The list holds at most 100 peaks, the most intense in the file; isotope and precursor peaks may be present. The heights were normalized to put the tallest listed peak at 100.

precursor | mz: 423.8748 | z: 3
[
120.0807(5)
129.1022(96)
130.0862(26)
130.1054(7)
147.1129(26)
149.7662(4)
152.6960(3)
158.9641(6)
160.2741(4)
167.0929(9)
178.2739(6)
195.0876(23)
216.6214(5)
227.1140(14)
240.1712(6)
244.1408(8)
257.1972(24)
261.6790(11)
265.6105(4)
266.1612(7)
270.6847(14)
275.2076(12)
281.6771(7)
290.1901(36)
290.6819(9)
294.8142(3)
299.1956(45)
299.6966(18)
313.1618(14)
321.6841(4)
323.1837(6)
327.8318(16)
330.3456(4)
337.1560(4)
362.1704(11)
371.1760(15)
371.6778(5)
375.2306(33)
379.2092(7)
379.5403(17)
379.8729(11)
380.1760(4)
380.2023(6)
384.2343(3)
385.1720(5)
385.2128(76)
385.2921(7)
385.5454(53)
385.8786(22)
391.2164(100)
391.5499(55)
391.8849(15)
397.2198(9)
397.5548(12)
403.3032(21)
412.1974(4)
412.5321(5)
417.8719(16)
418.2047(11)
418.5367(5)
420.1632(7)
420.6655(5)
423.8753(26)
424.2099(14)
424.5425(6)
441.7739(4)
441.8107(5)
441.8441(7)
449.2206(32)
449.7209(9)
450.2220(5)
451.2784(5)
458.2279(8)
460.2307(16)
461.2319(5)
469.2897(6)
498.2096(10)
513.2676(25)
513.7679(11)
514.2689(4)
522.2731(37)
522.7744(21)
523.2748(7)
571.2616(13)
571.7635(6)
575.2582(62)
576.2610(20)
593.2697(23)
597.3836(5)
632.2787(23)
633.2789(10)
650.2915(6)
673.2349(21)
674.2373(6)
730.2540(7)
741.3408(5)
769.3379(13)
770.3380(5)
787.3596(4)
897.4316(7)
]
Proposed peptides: no confident match
Observed mass: 1268.603 Da

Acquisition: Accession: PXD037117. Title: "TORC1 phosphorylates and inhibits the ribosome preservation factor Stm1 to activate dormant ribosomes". Organisms in this study: Saccharomyces cerevisiae and Homo sapiens. Sample details: extract: phosphopeptides (Fe(III)-IMAC enrichment). Data were collected on Orbitrap Fusion Lumos.